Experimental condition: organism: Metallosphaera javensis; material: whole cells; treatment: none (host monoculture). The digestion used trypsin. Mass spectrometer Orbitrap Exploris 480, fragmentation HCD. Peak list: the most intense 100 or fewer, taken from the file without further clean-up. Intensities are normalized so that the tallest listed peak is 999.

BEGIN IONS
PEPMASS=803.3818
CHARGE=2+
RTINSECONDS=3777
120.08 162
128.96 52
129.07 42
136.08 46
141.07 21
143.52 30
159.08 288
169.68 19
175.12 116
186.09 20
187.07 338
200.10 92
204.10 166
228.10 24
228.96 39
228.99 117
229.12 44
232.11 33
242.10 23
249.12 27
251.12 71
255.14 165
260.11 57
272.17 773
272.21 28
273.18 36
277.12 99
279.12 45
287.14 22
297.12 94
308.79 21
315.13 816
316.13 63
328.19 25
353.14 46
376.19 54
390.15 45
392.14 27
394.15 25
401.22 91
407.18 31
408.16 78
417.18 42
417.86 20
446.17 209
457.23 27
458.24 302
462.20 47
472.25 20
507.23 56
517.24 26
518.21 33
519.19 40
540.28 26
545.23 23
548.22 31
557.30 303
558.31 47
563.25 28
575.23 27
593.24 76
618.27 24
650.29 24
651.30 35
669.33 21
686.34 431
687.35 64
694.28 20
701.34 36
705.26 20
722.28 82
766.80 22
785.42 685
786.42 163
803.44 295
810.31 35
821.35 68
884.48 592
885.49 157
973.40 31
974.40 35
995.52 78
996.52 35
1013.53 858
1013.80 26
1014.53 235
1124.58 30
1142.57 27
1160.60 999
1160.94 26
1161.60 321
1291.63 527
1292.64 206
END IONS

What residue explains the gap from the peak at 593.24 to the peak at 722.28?
Difference 129.04, in line with glutamate (E) (residue mass 129.04).

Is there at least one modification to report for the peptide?
No modification to report.

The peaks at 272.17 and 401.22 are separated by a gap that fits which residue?
Difference 129.05, in line with glutamate (E) (residue mass 129.04).

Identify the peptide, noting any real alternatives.
DAQMFEVVEVGEPR, probability 99%

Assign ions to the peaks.
175.12: y1 | 272.17: y2 | 401.22: y3 | 458.24: y4 | 557.30: y5 | 686.34: y6 | 785.42: y7 | 884.48: y8 | 1013.53: y9 | 1160.60: y10 | 1291.63: y11 | 187.07: b2 | 315.13: b3 | 446.17: b4 | 593.24: b5 | 722.28: b6 | 821.35: b7 | 255.14: y2-NH3 | 540.28: y5-NH3 | 995.52: y9-H2O | 701.34: y12-H2O++ | 297.12: b3-H2O | 575.23: b5-H2O | 705.26: b6-NH3 | 159.08: a2 | 287.14: a3 | 694.28: a6 | 200.10: internal-AQ | 229.12: internal-EV | 232.11: internal-QM-CO | 249.12: internal-FE-CO | 251.12: internal-MF-CO | 260.11: internal-QM | 277.12: internal-FE | 279.12: internal-MF | 328.19: internal-EVV | 376.19: internal-FEV | 390.15: internal-MFE-H2O | 407.18: internal-QMF | 408.16: internal-MFE | 457.23: internal-EVVE | 507.23: internal-MFEV | 120.08: immonium F | 273.18: y2 13C | 316.13: b3 13C | 558.31: y5 13C | 687.35: y6 13C | 786.42: y7 13C | 885.49: y8 13C | 996.52: y9-H2O 13C | 1014.53: y9 13C | 1161.60: y10 13C | 1292.64: y11 13C

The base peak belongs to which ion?
Peak at m/z 1160.60, assigned y10: the last 10 residues (FEVVEVGEPR), charge 1+.

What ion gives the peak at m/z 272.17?
The signal at m/z 272.17 is annotated y2: the last 2 residues (PR), charge 1+.

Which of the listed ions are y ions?
y1, y2, y3, y4, y5, y6, y7, y8, y9, y10 and y11.